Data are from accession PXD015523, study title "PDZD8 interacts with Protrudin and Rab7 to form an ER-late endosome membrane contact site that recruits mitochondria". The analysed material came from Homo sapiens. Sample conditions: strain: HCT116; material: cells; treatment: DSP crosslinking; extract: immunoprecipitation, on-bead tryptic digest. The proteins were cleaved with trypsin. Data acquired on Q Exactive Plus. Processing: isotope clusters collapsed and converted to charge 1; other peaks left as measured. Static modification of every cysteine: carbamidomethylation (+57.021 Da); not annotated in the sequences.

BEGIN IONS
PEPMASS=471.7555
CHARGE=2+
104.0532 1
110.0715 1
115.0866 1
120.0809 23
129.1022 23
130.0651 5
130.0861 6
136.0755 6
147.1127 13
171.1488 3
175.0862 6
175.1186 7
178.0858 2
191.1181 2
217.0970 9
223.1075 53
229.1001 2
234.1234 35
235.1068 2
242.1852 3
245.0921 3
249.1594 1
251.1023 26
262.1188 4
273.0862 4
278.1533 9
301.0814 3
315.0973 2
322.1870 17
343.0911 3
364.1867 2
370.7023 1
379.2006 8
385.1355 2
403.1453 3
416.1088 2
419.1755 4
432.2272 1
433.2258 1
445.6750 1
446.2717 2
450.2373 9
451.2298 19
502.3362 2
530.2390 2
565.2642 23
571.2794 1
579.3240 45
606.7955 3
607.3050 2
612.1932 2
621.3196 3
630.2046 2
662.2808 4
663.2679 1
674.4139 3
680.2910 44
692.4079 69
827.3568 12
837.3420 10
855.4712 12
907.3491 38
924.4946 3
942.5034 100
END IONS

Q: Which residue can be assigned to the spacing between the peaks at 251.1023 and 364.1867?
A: The step is 113.0844; leucine or isoleucine (L/I) has residue mass 113.0841 and matches it.

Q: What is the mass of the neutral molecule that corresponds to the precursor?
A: 941.496 Da, where the mass equals 2 times (m/z − 1.00728).

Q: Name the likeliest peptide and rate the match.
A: SYLKEFR [very high]

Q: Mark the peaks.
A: 175.1186 y1+, 322.1870 y2+, 451.2298 y3+, 579.3240 y4+, 692.4079 y5+, 855.4712 y6+, 251.1023 b2+, 364.1867 b3+, 621.3196 b5+, 223.1075 a2+, 942.5034 parent+, 120.0809 immonium F, 136.0755 immonium Y

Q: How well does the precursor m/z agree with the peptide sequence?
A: The calculated m/z comes out at 471.7558, for an error of -0.7 ppm.

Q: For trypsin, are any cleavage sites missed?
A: 1, C-terminal to K4.

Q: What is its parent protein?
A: Very-long-chain enoyl-CoA reductase (TECR, Q9NZ01), residues 288 to 294.

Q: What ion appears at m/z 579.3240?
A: m/z 579.3240: y4+, the last 4 residues (KEFR), charge 1+.